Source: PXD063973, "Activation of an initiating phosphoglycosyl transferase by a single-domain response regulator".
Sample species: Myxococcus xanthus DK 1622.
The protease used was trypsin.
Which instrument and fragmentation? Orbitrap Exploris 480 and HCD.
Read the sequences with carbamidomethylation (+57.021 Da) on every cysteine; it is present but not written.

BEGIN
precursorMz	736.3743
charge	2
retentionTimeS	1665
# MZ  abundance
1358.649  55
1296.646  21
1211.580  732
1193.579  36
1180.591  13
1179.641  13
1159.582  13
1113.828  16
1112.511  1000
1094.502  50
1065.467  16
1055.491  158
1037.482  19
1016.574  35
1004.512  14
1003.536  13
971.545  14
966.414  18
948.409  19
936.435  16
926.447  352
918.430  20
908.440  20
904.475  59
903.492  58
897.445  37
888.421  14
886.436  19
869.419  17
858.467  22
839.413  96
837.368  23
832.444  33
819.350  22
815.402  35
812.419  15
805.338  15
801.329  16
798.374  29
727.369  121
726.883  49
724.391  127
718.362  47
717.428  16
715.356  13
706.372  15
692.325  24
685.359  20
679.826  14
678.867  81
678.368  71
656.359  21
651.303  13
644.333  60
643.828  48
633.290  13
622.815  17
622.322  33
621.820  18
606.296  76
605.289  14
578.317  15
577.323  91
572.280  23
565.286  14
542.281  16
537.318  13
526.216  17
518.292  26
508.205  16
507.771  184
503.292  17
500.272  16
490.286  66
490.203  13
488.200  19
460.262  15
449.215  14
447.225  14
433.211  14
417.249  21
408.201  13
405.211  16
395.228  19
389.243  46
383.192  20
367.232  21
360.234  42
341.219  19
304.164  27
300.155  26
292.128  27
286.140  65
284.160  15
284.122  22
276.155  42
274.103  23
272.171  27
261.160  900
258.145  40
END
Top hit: LFVGESDFSTLEK, probability 0.90
Precursor error: +6.7 ppm
Intensity explained: 69%
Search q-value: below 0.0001
Residues the ladder does not order: E12-K13
Ion assignments:
m/z 1112.51: y10
m/z 261.16: b2
m/z 1211.58: y11
m/z 926.45: y8
m/z 1055.49: y9
m/z 724.39: y6
m/z 727.37: precursor-H2O²⁺
m/z 839.41: y7
m/z 577.32: y5
m/z 606.30: y11²⁺
m/z 490.29: y4
m/z 286.14: int(VGE)
m/z 1358.65: y12
m/z 1094.50: y10-H2O
m/z 389.24: y3
m/z 276.16: y2
m/z 360.23: b3
m/z 258.15: y2-H2O
m/z 1193.58: y11-H2O
m/z 304.16: int(FVG)
m/z 274.10: int(GES)
m/z 417.25: b4
m/z 908.44: y8-H2O
m/z 1037.48: y9-H2O
m/z 706.37: y6-H2O
m/z 433.21: int(FVGE)
m/z 679.83: y12²⁺